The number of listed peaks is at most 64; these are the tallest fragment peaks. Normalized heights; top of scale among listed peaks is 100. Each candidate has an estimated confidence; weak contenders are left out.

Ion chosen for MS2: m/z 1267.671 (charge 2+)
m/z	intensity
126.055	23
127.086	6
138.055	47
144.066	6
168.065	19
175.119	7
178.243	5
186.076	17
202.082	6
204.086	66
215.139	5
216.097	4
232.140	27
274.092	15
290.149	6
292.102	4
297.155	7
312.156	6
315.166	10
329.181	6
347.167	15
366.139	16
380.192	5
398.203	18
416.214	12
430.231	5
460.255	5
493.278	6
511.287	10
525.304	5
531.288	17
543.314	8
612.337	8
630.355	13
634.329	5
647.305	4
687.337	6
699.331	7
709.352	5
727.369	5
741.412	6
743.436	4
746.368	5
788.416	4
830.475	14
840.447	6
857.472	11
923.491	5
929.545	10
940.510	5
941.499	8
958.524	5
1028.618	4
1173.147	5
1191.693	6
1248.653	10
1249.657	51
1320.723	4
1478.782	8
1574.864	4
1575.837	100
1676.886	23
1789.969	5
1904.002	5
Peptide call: NSITLTNLTPGTEYVVSIVALN(deam)GR picked at isotope +1 (confidence 90%)
Chemical formula: C111H185N29O38 | Calculated monoisotopic mass: 2532.3435 Da | Protein match: Fibronectin (FN1, P02751) | Neutral mass: 2533.327 Da (M+1 peak) | Residues whose order the peaks leave open: N1-S2, L5-N7, G11-T12, E13-Y14
Interpreted peaks:
126.055	23	none
127.086	6	none
138.055	47	none
144.066	6	none
168.065	19	none
175.119	7	y1
178.243	5	none
186.076	17	none
202.082	6	b2
204.086	66	none
215.139	5	IT internal
216.097	4	TN internal
232.140	27	y2
274.092	15	none
290.149	6	none
292.102	4	none
297.155	7	b3-H2O
312.156	6	none
315.166	10	b3
329.181	6	LTN internal
347.167	15	y3
366.139	16	none
380.192	5	none
398.203	18	b4-H2O
416.214	12	b4
430.231	5	TLTN internal
460.255	5	y4
493.278	6	none
511.287	10	b5-H2O
525.304	5	none
531.288	17	y5
543.314	8	none
612.337	8	b6-H2O
630.355	13	none
634.329	5	none
647.305	4	PGTEYV internal
687.337	6	none
699.331	7	none
709.352	5	none
727.369	5	b7-NH3
741.412	6	none
743.436	4	y7
746.368	5	none
788.416	4	y15 2+
830.475	14	y8
840.447	6	b8-NH3
857.472	11	b8
923.491	5	none
929.545	10	y9
940.510	5	b9-H2O
941.499	8	b9-NH3
958.524	5	b9
1028.618	4	y10
1173.147	5	none
1191.693	6	none
1248.653	10	none
1249.657	51	none
1320.723	4	y12
1478.782	8	y14
1574.864	4	none
1575.837	100	y15
1676.886	23	y16
1789.969	5	y17
1904.002	5	b18

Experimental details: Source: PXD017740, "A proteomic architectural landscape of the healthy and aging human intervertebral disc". Sample organism: Homo sapiens. Conditions of this sample: material: intervertebral disc; extract: 4M guanidine hydrochloride extract, tryptic peptides; fraction: high pH reversed-phase fraction 2. Proteins were subjected to digestion with trypsin. The fragmentation method was HCD, and the measurements were made on Orbitrap Fusion Lumos.